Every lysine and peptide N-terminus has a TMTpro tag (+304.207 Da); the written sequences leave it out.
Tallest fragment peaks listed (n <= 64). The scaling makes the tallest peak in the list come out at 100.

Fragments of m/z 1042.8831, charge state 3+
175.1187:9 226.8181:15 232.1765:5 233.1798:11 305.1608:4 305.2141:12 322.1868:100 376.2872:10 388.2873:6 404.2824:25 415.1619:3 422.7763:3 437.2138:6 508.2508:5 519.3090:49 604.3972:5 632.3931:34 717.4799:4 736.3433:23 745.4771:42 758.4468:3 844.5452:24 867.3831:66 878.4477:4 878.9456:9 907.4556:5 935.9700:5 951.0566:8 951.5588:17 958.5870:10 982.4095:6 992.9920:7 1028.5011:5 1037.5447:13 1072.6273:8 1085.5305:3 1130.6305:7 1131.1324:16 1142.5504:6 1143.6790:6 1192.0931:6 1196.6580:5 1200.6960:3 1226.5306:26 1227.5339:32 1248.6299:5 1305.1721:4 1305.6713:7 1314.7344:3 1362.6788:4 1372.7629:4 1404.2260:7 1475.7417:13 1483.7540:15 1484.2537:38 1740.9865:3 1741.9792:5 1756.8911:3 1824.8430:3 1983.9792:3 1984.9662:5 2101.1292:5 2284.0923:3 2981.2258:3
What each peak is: 175.12 is y1; 322.19 is y2; 437.21 is y3; 508.25 is y4; 736.34 is y6; 867.38 is y7; 982.41 is y8; 1226.53 is y10; 878.45 is y12²⁺; 1983.98 is y16; 404.28 is b1; 519.31 is b2; 632.39 is b3; 745.48 is b4; 844.55 is b5; 958.59 is b6; 1072.63 is b7; 1200.70 is b9; 1314.73 is b11; 951.06 is b14²⁺; 1130.63 is b17²⁺; 305.16 is y2-NH3; 376.29 is a1; 604.40 is a3; 717.48 is a4; 415.16 is internal-PMAD; 305.21 is cleaved tag; 951.56 is b14²⁺ isotope; 1131.13 is b17²⁺ isotope; 1227.53 is y10 isotope; 1984.97 is y16 isotope
Putative peptide: VDILVNNAGGGGPKPFDMPMADFR - firm, 99%
Formula: C127[13C]14H222N32[15N]4O39S2
Theoretical neutral mass: 3125.6287 Da
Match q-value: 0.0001

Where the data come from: Proteins were digested with trypsin. The mass spectrometer was Orbitrap Fusion Lumos.